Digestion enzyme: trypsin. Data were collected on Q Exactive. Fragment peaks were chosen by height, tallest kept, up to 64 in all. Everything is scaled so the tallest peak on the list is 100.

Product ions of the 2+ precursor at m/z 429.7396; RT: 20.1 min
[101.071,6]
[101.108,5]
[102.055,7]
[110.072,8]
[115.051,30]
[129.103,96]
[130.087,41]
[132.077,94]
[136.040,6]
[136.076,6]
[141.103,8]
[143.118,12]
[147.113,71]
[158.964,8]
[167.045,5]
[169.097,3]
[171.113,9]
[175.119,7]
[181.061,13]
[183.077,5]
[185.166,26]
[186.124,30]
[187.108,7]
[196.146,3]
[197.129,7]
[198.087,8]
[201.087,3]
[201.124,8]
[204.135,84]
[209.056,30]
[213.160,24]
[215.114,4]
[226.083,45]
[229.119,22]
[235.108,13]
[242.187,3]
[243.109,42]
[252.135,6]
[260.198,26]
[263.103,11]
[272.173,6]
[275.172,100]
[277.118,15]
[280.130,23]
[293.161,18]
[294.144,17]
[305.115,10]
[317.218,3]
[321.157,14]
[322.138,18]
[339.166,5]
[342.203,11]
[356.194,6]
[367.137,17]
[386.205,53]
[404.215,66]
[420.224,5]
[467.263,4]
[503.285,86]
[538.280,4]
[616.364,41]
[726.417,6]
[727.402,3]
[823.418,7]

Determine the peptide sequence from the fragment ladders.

The neutral mass is 857.465 Da for the 2+ precursor at m/z 429.7396.

With water plus a proton (19.018) as the starting point, the y ladder from the C-terminus reads:
y1 147.113: +128.095 = K
y2 204.135: +57.022 = G
y3 275.172: +71.037 = A
y4 404.215: +129.043 = E
y5 503.285: +99.070 = V
y6 616.364: +113.079 = L/I
Delta (MH+ - last y): 242.11 = perhaps E + L/I, or N + Q (order unknown)

Reading the b ions from the N-terminus, with a proton (1.007) as the start:
b2 243.109: +242.102 = perhaps N + Q (order unknown)
b3 356.194: +113.085 = L/I

Result: <242.102>LVEAGK, incomplete where a mass is shown. Each L may be isoleucine.

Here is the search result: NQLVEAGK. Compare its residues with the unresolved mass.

- NQ: calculated 242.102, observed 242.102
Total: 857.461 Da calculated, 857.465 Da from the precursor.

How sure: 0.99
Matched peaks: y3 at 275.172, y1-H2O at 129.103, y5 at 503.285, y2 at 204.135, y1 at 147.113, y4 at 404.215, y4-H2O at 386.205, b2-NH3 at 226.083, b2 at 243.109, y6 at 616.364, y1-NH3 at 130.087, y2-H2O at 186.124, int. LV-CO at 185.166, int. LV at 213.160, int. VE at 229.119, int. LVE at 342.203, int. VE-CO at 201.124, y2-NH3 at 187.108, immonium E at 102.055, immonium Q at 101.071, b3 at 356.194, y7-H2O at 726.417, b3-NH3 at 339.166, int. EA-H2O at 183.077, immonium K at 101.108, a2 at 215.114, y7-NH3 at 727.402, int. EA at 201.087